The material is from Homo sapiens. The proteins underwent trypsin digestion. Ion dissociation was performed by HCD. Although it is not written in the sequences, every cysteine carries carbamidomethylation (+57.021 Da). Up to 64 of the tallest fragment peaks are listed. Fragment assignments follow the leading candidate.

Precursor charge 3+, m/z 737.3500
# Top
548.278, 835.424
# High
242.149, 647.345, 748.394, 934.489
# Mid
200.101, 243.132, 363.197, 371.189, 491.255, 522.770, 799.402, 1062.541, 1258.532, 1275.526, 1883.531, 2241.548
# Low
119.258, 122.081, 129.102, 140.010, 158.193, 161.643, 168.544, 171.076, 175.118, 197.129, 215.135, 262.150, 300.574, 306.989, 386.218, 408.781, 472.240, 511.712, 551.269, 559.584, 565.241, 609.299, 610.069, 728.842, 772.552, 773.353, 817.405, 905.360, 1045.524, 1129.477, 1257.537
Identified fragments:
- 175.118: y1
- 200.101: int AQ
- 242.149: b3
- 243.132: int LE
- 262.150: y2
- 363.197: y3
- 371.189: b4
- 472.240: b5
- 491.255: y4
- 522.770: y10-H2O++
- 548.278: y5
- 647.345: y6
- 748.394: y7
- 817.405: y8-H2O
- 835.424: y8
- 934.489: y9
- 1045.524: y10-NH3
- 1062.541: y10
- 1129.477: b12-H2O
- 1257.537: b13-H2O
- 1258.532: b13-H2O M+1
- 1275.526: b13
Proposed peptide: GALETDNSNSSAQVSTVGQTSR with an M+1 precursor
How sure: 90%
Mods: none | Elemental formula: C86H145N29O39 | Explained intensity: 83% | Cleavages seen: 13 of 21 | From protein: Trinucleotide repeat-containing gene 6B protein (TNRC6B, Q9UPQ9) | Position in protein: 323-344 | Protein's organism: Homo sapiens